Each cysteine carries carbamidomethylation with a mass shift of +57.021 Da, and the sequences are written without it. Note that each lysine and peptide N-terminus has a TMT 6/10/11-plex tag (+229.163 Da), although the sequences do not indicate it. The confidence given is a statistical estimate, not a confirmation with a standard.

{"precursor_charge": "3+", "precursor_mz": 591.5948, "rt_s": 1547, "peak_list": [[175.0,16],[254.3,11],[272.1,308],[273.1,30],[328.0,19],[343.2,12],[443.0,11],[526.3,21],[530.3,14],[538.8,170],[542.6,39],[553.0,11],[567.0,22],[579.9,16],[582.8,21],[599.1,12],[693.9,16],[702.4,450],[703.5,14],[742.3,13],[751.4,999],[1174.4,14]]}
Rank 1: S(ph)RDDLYDPDDPR - 0.95 or SRDDLY(ph)DPDDPR - 0.05
Modifications: phosphorylation on S1
Chemical formula: C68[13C]4H111N19[15N]O30P
Theoretical neutral mass: 1771.7617 Da
Share of listed intensity explained: 87%
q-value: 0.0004
Protein: Lipolysis-stimulated lipoprotein receptor (Lsr, Q99KG5)
Organism: Mus musculus
Order not fixed by the main ion series: S1-D7, P8-D10
Matched peaks, assuming the first:
175.0 → y1
272.1 → y2
1174.4 → b7
751.4 → b10^2
538.8 → b7-H3PO4^2
702.4 → b10-H3PO4^2

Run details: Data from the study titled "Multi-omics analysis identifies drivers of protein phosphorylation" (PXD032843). Sample origin: Mus musculus. Conditions of this sample: strain: Collaborative Cross strains (mixed in multiplex); material: liver; treatment: fasted 6 hours; extract: Fe-NTA phosphopeptide enrichment; multiplexed samples: male and female mice of 58 Collaborative Cross strains plus pooled reference. enzyme=trypsin. Frag. method: CID. Fragment m/z values are accurate only to about 0.5.